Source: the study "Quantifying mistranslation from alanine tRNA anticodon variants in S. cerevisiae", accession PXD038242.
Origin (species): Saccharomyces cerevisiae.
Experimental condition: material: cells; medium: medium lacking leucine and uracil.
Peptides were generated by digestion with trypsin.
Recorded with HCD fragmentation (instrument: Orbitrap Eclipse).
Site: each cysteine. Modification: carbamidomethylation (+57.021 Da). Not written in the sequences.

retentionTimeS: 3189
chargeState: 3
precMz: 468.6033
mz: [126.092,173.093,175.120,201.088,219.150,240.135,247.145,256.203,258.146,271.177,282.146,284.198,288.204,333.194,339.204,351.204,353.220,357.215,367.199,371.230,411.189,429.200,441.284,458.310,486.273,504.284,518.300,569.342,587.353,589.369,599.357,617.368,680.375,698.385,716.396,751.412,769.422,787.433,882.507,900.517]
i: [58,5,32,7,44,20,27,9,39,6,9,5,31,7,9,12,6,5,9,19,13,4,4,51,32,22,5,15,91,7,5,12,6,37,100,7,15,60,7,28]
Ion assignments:
m/z 175.12: y1 +R
m/z 288.20: y2 +I
m/z 458.31: y3 +K[+42.0106]
m/z 587.35: y4 +E
m/z 716.40: y5 +E
m/z 787.43: y6 +A
m/z 900.52: y7 +L
m/z 247.15: b2 +FV
m/z 504.28: b4 +SK[+42.0106]
m/z 617.37: b5 +L
m/z 271.18: y2-NH3
m/z 441.28: y3-NH3
m/z 569.34: y4-H2O
m/z 698.39: y5-H2O
m/z 769.42: y6-H2O
m/z 882.51: y7-H2O
m/z 486.27: b4-H2O
m/z 599.36: b5-H2O
m/z 219.15: a2
m/z 589.37: a5
m/z 173.09: int AE-CO
m/z 201.09: int AE
m/z 240.14: int SK[+42.0106]-H2O
m/z 256.20: int K[+42.0106]L-CO
m/z 258.15: int SK[+42.0106]
m/z 284.20: int K[+42.0106]L
m/z 339.20: int VSK[+42.0106]-H2O
m/z 353.22: int SK[+42.0106]L-H2O
m/z 357.22: int VSK[+42.0106]
m/z 371.23: int SK[+42.0106]L
m/z 411.19: int EEK[+42.0106]-H2O
m/z 429.20: int EEK[+42.0106]
m/z 126.09: imm K(ac)-NH3
ID: FVSK[+42.0106]LAEEK[+42.0106]IR
Assignment confidence: probable
Modifications: acetylation on K4 and acetylation on K9
Theoretical neutral mass: 1402.7820 Da
Precursor mass error: +4.3 ppm
Intensity explained: 94%
Bonds covered: 8 of 10
Source protein: Large ribosomal subunit protein uL15 (RPL28, P02406)
Residues: 129-139
Observed mass: 1402.788 Da
Residues the ladder does not order: F1-V2, S3-K4